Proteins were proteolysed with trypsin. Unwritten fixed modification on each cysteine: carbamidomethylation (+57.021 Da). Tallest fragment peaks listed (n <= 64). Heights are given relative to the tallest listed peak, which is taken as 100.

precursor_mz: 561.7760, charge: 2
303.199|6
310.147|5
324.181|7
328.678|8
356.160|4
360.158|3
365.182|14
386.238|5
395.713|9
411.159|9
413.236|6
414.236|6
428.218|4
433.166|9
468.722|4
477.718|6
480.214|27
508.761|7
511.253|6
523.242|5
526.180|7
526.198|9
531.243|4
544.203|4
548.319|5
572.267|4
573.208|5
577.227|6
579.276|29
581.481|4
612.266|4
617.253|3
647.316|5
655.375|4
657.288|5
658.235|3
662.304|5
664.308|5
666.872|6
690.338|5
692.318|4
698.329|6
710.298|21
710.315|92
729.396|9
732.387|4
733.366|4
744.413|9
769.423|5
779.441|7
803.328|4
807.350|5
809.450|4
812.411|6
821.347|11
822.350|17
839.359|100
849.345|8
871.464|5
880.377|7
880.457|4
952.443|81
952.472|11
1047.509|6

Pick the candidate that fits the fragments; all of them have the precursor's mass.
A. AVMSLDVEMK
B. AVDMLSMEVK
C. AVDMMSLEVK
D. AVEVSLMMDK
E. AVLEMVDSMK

E (AVLEMVDSMK).

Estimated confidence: 0.99
Fragment assignments: 839.359 [y7]; 710.315 [y6]; 952.443 [y8]; 579.276 [y5]; 480.214 [y4]; 365.182 [y3]; 821.347 [y7-18]; 413.236 [b4]; 360.158 [internal EMV]